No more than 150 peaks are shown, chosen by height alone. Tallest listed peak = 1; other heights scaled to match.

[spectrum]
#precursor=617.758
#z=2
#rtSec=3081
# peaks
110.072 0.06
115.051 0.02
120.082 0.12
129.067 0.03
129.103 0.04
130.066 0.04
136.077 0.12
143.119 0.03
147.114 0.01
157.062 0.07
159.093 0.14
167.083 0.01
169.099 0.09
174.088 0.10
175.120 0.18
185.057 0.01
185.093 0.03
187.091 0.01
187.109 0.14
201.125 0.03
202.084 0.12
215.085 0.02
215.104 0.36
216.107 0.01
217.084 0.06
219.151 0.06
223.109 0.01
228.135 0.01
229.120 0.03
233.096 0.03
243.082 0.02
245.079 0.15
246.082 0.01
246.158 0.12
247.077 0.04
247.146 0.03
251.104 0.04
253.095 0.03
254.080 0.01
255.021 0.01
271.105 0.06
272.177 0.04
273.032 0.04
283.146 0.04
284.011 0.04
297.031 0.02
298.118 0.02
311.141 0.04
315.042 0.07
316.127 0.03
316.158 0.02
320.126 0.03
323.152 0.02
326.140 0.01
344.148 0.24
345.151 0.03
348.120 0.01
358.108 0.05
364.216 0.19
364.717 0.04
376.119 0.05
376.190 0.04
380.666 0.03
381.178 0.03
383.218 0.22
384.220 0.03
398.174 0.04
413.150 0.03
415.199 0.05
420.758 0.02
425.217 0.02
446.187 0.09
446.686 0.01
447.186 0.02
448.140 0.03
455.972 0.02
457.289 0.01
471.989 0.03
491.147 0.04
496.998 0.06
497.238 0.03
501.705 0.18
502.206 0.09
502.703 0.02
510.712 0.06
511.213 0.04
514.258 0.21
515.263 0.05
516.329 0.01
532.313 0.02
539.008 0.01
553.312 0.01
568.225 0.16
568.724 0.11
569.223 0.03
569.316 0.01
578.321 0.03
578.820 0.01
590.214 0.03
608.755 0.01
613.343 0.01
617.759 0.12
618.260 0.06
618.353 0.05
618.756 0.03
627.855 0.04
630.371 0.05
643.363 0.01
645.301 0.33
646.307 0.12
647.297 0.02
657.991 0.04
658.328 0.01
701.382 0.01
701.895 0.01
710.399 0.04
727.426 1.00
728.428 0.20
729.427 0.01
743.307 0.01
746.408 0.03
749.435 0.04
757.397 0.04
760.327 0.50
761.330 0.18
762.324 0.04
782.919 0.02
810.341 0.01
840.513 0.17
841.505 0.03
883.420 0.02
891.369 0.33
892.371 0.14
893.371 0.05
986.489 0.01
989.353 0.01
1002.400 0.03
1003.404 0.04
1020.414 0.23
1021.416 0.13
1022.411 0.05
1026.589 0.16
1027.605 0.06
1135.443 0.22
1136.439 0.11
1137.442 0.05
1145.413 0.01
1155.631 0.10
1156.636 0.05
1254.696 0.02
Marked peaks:
mz,ion
110.072,immonium H
175.120,y1
187.109,a2
215.104,b2
216.107,b2 M+1
217.084,int(DE-CO)
245.079,int(DE)
246.082,int(DE) M+1
246.158,y2
247.077,int(MD)
323.152,y5++
326.140,b3-H2O
344.148,b3
345.151,b3 M+1
358.108,int(DEM-H2O)
376.119,int(DEM)
380.666,y6++
383.218,y3
384.220,y3 M+1
446.187,y7++
446.686,y7++ M+1
491.147,int(DEMD)
497.238,y4-NH3
501.705,y8-H2O++
502.206,y8-H2O++ M+1
502.703,y8-H2O++ M+2
510.712,y8++
511.213,y8++ M+1
514.258,y4
515.263,y4 M+1
568.225,y9++
568.724,y9++ M+1
569.223,y9++ M+2
590.214,b5
608.755,parent-H2O++
617.759,parent++
618.260,parent++ M+1
618.756,parent++ M+2
645.301,y5
646.307,y5 M+1
743.307,y6-NH3
760.327,y6
761.330,y6 M+1
891.369,y7
892.371,y7 M+1
893.371,y7 M+2
989.353,b8
1002.400,y8-H2O
1020.414,y8
1021.416,y8 M+1
1022.411,y8 M+2
1135.443,y9
1136.439,y9 M+1
1137.442,y9 M+2
Potential peptides: {"VDEMDMMHAR": "confident"}
Elemental formula: C48H79N15O17S3
Monoisotopic mass: 1233.4940 Da
Explained intensity: 54%
Protein's organism: Homo sapiens
Precursor neutral mass: 1233.501 Da
Order not shown by the fragments: none

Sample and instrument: The sample comes from Homo sapiens. Fragmentation method: HCD.